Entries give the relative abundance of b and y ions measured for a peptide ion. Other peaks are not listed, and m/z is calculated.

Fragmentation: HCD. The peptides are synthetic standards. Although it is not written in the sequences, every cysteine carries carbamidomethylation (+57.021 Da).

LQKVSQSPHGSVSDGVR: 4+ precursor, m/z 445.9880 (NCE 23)
166.108 1 y3^2
175.119 3 y1
223.622 4 y4^2
242.150 6 b2
267.138 9 y5^2
274.187 3 y2
278.676 1 b5^2
316.672 1 y6^2
331.209 31 y3
335.854 3 b9^3
342.706 1 b6^2
354.861 3 b10^3
370.245 1 b3
383.872 13 b11^3
386.222 1 b7^2
416.895 3 b12^3
438.213 1 y13^3
445.905 6 b13^3
446.236 100 y4
457.228 4 y9^2
469.313 2 b4
484.248 3 b14^3
503.277 3 b9^2
505.754 3 y10^2
513.934 18 y15^3
531.788 1 b10^2
533.268 24 y5
536.278 1 b16^3
549.270 6 y11^2
556.345 1 b5
556.620 15 y16^3
575.304 17 b11^2
613.300 2 y12^2
624.838 26 b12^2
632.336 3 y6
656.816 5 y13^2
668.354 6 b13^2
706.350 5 y14^2
719.368 2 y7
725.868 2 b14^2
754.379 2 b15^2
771.436 1 b7
776.390 3 y8

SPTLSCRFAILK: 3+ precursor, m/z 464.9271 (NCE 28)
147.113 18 y1
185.092 17 b2
187.144 9 y3^2
260.197 9 y2
286.140 3 b3
373.281 1 y3
399.224 1 b4
454.263 3 y7^2
497.779 32 y8^2
510.750 2 b9^2
554.321 34 y9^2
604.845 100 y10^2
653.371 17 y11^2
994.550 4 y8
1020.493 1 b9
1107.634 1 y9
1133.577 2 b10

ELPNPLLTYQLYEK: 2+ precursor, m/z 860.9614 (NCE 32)
147.113 7 y1
243.134 11 b2
276.155 8 y2
340.187 2 b3
439.219 18 y3
454.230 2 b4
529.282 1 y8^2
551.282 2 b5
552.303 15 y4
634.350 35 y10^2
664.366 2 b6
680.361 15 y5
691.372 4 y11^2
739.898 13 y12^2
777.451 1 b7
843.425 26 y6
944.472 61 y7
1041.562 1 b9
1057.556 56 y8
1170.641 15 y9
1267.693 100 y10
1381.736 9 y11
1478.789 11 y12

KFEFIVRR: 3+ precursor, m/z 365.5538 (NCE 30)
166.114 1 y2^2
175.119 9 y1
215.648 1 y3^2
272.190 1 y4^2
276.171 1 b2
331.220 1 y2
345.724 12 y5^2
405.213 1 b3
410.245 20 y6^2
430.288 2 y3
460.771 1 b7^2
483.780 100 y7^2
543.373 1 y4
552.282 1 b4
665.366 1 b5
690.441 2 y5
764.434 1 b6
819.484 1 y6

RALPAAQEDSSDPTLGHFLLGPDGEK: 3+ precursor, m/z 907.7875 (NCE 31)
147.113 19 y1
167.092 5 y3^2
228.146 3 b2
276.155 3 y2
290.682 3 b6^2
333.177 40 y3
341.230 30 b3
354.711 3 b7^2
419.233 3 b8^2
438.282 1 b4
448.204 3 y4
476.746 3 b9^2
509.319 15 b5
520.262 4 b10^2
545.257 19 y5
556.790 19 y10^2
580.357 20 b6
585.301 10 y11^2
602.278 63 y6
621.291 4 b12^2
641.843 9 y12^2
669.818 2 b13^2
692.367 5 y13^2
708.415 16 b7
715.362 28 y7
720.342 4 b14^2
740.893 83 y14^2
798.407 4 y15^2
805.394 1 b16^2
828.446 26 y8
837.458 10 b8
841.923 2 y16^2
873.924 23 b17^2
885.439 5 y17^2
942.952 1 y18^2
947.458 17 b18^2
952.485 24 b9
975.515 32 y9
1004.000 16 b19^2
1039.517 5 b10
1060.542 10 b20^2
1089.053 3 b21^2
1112.573 11 y10
1126.549 7 b11
1169.595 34 y11
1195.093 6 b23^2
1223.604 6 b24^2
1241.576 100 b12
1282.679 7 y12
1288.125 3 b25^2
1383.727 4 y13
1439.676 7 b14
1480.779 11 y14
1552.760 5 b15
1595.806 1 y15
1609.782 10 b16

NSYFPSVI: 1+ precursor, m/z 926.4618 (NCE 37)
132.102 6 y1
202.082 45 b2
231.170 27 y2
318.202 6 y3
365.146 100 b3
415.255 24 y4

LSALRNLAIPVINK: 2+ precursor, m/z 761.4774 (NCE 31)
147.113 15 y1
201.123 1 b2
261.156 51 y2
374.240 29 y3
384.740 2 b7^2
420.259 5 b8^2
473.308 2 y4
476.801 8 b9^2
525.327 14 b10^2
541.346 2 b5
570.361 69 y5
574.861 5 b11^2
631.403 1 b12^2
655.389 1 b6
683.445 5 y6
704.935 1 y13^2
754.482 2 y7
768.473 3 b7
839.510 19 b8
952.594 100 b9
1148.715 32 b11
1261.799 23 b12
1375.842 5 b13

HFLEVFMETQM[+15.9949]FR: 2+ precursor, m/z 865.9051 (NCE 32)
175.119 14 y1
285.135 100 b2
322.187 3 y2
398.219 15 b3
527.261 28 b4
626.330 19 b5
698.329 4 y5
773.398 9 b6
827.372 5 y6
958.412 14 y7
1105.480 30 y8
1204.549 11 y9
1333.592 12 y10
1446.676 21 y11

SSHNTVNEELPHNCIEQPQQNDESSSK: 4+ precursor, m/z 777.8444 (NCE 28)
147.113 5 y1
234.145 5 y2
312.130 6 b3
313.648 2 b6^2
321.177 7 y3
408.209 9 y4
426.173 6 b4
435.191 3 b8^2
447.694 2 y8^2
499.712 5 b9^2
511.723 3 y9^2
527.221 6 b5
537.251 7 y5
540.567 3 b14^3
556.254 3 b10^2
560.249 100 y10^2
578.262 3 b15^3
624.279 3 y11^2
626.289 12 b6
652.278 11 y6
730.332 8 b13^2
740.332 8 b7
766.321 28 y7
810.347 38 b14^2
866.889 28 b15^2
869.375 6 b8
882.379 3 y15^2
894.380 31 y8
931.410 42 b16^2
995.440 54 b17^2
998.417 13 b9
999.435 8 y17^2
1022.439 7 y9
1111.501 11 b10
1119.491 38 y10
1120.498 18 y19^2

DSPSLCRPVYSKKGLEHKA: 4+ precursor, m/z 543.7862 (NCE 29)
203.066 20 b2
218.150 8 y2
327.682 1 y6^2
355.209 4 y3
391.730 4 y7^2
455.777 1 y8^2
464.231 1 b12^3
484.251 1 y4
500.235 1 b5
504.960 3 y13^3
558.303 14 y14^3
580.825 1 y10^2
595.998 19 y15^3
625.009 43 y16^3
654.357 7 y6
657.359 100 y17^3
678.885 3 y12^2
686.370 1 y18^3
782.452 3 y7
893.493 1 y15^2
937.009 2 y16^2

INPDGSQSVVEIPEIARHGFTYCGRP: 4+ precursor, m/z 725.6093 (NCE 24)
228.134 30 b2
450.705 2 y7^2
554.272 23 y14^3
591.967 3 y15^3
717.857 12 y12^2
730.037 2 y19^3
782.378 7 y13^2
801.734 2 y21^3
830.904 73 y14^2
859.083 3 y23^3
887.446 7 y15^2
891.434 100 y24^3
898.427 5 b9
900.403 6 y7
929.449 2 y25^3
951.968 10 y16^2
997.495 2 b10
1001.502 16 y17^2
1051.036 3 y18^2
1094.552 4 y19^2
1126.537 4 b11
1230.608 2 y22^2
1239.622 2 b12

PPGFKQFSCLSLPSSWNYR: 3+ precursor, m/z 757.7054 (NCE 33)
175.119 5 y1
195.113 1 b2
252.134 1 b3
338.182 2 y2
399.203 3 b4
445.232 2 b8^2
452.225 4 y3
455.214 22 y7^2
511.756 3 y8^2
525.247 3 b9^2
527.298 4 b5
581.789 2 b10^2
611.814 3 y10^2
625.305 5 b11^2
638.305 4 y4
655.356 2 b6
681.847 1 b12^2
725.337 11 y5
802.425 3 b7
812.369 17 y6
889.457 3 b8
909.421 100 y7
967.467 1 b17^2
1022.505 8 y8
1049.487 2 b9
1087.528 1 y18^2
1109.537 12 y9
1162.571 2 b10
1222.621 2 y10
1249.603 3 b11
1362.688 3 b12